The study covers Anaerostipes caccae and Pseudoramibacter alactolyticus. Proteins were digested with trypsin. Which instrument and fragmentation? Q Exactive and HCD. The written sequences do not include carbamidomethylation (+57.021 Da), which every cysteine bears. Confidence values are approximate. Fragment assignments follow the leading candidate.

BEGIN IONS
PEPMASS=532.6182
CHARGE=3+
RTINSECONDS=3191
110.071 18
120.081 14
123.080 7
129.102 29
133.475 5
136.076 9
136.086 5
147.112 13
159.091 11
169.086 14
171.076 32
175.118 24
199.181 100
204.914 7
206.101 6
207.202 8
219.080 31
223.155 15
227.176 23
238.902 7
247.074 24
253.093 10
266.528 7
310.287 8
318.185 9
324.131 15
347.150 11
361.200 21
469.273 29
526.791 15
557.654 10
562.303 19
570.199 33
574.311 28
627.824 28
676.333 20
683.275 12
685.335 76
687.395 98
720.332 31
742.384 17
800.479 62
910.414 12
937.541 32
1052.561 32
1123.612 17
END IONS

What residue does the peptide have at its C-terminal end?
R, arginine.

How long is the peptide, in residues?
13 amino acid residues.

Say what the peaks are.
{"y1 +R": 175.118, "y2 +W": 361.200, "y4 +NV": 574.311, "y5 +L": 687.395, "y6 +I": 800.479, "y7 +H": 937.541, "y7++": 469.273, "y8 +D": 1052.561, "y8++": 526.791, "y9 +A": 1123.612, "y9++": 562.303, "y10++ +M": 627.824, "y11++ +D": 685.335, "b2 +LI": 227.176, "y11-H2O++": 676.333, "a2": 199.181, "int. DM-CO": 219.080, "int. DM": 247.074, "int. DH": 253.093, "int. ADH": 324.131, "Imm-H": 110.071, "Imm-W": 159.091}

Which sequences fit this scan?
LIDMADHILNVWR 0.99

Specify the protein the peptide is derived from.
Galactose-1-phosphate uridylyltransferase (galT, B0MBH9, Anaerostipes caccae), residues 320 to 332.

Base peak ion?
m/z 199.181, ion a2, the first 2 residues (LI), charge 1+, minus CO.

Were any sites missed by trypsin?
Missed cleavages: none.